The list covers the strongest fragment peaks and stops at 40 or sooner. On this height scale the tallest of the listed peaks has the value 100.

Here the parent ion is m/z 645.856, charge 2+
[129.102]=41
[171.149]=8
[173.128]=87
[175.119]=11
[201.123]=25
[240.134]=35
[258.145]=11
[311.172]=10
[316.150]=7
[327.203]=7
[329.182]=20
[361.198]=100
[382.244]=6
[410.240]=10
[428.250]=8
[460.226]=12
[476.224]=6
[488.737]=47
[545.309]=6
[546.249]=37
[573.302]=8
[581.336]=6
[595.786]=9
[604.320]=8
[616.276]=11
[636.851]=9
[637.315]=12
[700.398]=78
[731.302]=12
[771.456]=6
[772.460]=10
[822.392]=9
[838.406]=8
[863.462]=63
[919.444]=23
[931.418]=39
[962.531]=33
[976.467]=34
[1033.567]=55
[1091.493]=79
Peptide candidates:
* EKAVYPIESVR: secure, 99%
Modifications: none
Formula: C58H95N15O18
Calculated mass: 1289.6980 Da
Explained intensity: 36%
Bond coverage: 6 of 10
Order taken from the database: P6-V10
Peak assignments:
m/z 700.398: y(6)
m/z 863.462: y(7)
m/z 1033.567: y(9)
m/z 240.134: b(2)-H2O
m/z 962.531: y(8)
m/z 329.182: b(3)
m/z 175.119: y(1)
m/z 258.145: b(2)
m/z 410.240: b(4)-H2O
m/z 311.172: b(3)-H2O
m/z 636.851: precursor-H2O^2+
m/z 428.250: b(4)
m/z 573.302: b(5)-H2O
m/z 316.150: ESV internal
m/z 581.336: y(10)^2+

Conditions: The peptides result from digestion with trypsin. Acquired on Orbitrap Exploris 480 with HCD.